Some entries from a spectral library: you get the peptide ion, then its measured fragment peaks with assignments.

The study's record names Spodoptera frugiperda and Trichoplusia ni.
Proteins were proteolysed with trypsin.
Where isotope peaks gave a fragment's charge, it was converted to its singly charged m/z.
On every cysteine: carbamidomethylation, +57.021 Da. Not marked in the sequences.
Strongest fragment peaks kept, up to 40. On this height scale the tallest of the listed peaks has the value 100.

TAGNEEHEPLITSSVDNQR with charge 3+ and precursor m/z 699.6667
110.072 28 imm H
120.081 32
129.102 13
130.086 10
132.077 14
145.097 70 a2
147.113 13
173.092 38 b2
175.119 31 y1
185.092 11
197.129 12
214.155 10
226.082 10
243.109 15 int(NQ)
267.109 14 int(EH)
417.221 54 y3
517.254 23
532.248 44 y4
616.320 32
631.317 29 y5
637.342 46
650.271 13
696.258 22
718.348 53 y6
730.412 15
739.298 12 b7
793.309 12
805.379 68 y7
867.471 21
868.337 36 b8
881.407 11
906.424 100 y8
965.396 20 b9
1019.508 16 y9
1050.487 23 a10
1078.479 48 b10
1155.559 22
1229.649 23 y11
1378.681 47
2079.943 11
ID confidence: very high

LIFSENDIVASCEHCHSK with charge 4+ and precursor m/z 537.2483
110.072 18 imm H
120.081 80 imm F
129.102 26 y1-H2O
130.087 14 y1-NH3
136.076 11
143.118 26 int(VA-CO)
147.113 21 y1
171.113 19 int(VA)
175.119 13
181.061 10
185.165 10
199.181 88 a2
201.124 20
207.113 19 int(FS-CO)
216.098 20
217.082 11 int(SE)
227.176 45 b2
230.078 10 int(ND)
234.145 25 y2
235.108 13 int(FS)
249.123 12
277.119 12
298.097 11 int(HC)
346.140 10
371.203 15 y3
446.151 22 int(SEND)
513.698 12 y8-H2O++
531.237 20 y4
593.220 24
668.294 22 y5
797.336 14 y6
810.354 11
819.388 21 b7
939.349 10 y7-H2O
957.365 30 y7
1044.398 92 y8
1097.423 27 y9-H2O
1115.437 100 y9
1196.492 18 y10-H2O
1214.504 76 y10
ID confidence: very high

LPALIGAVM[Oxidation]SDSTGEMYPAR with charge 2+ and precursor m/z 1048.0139
120.081 24
159.113 7
169.097 27 int(PA)
171.113 8 int(IG)
175.119 10 y1
182.081 8
183.149 10 a2
187.108 9
207.113 7
211.144 19 b2
235.108 12
253.118 8
282.182 100 b3
297.156 11
334.176 9
343.209 23 y3
367.270 45 a4
395.266 54 b4
452.288 6 int(PALIG)
480.355 13 a5
506.272 7 y4
508.350 6 b5
523.324 12 int(PALIGA)
533.240 6
637.315 10 y5
675.288 8
823.381 6 y7
1011.456 28 y9
1126.482 8 y10
1151.464 6
1213.516 21 y11
1296.554 27 y12-CH4SO
1360.549 13 y12
1395.619 22 y13-CH4SO
1459.624 8 y13
1466.655 12 y14-CH4SO
1523.679 61 y15-CH4SO
1587.676 25 y15
1636.766 17 y16-CH4SO
1700.769 8 y16
ID confidence: very high

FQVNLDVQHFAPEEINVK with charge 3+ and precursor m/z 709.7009
110.072 15 imm H
120.081 100 imm F
129.102 10 y1-H2O
130.086 8 y1-NH3
136.076 5
147.113 15 y1
165.102 37
175.119 6
183.113 5
186.123 3 int(VN-CO)
200.139 7 int(QV-CO)
203.121 4
214.118 8 int(VN)
227.102 4 int(PE)
228.134 10 int(QV)
242.081 6
246.181 6 y2
259.108 14 b2-NH3
276.134 34 b2
304.160 4
325.151 3
343.162 5 int(NLD)
343.199 4 y3-NH3
356.142 6 int(PEE)
360.224 9 y3
442.228 5 int(VNLD)
473.309 5 y4
583.277 5 int(PEEIN)
602.353 4
682.337 4 int(PEEINV)
698.328 3
806.417 3
811.408 3
828.445 19 y7
899.482 13 y8
925.458 13
953.483 3
1024.520 5
1046.550 9 y9
1183.609 15 y10
ID confidence: very high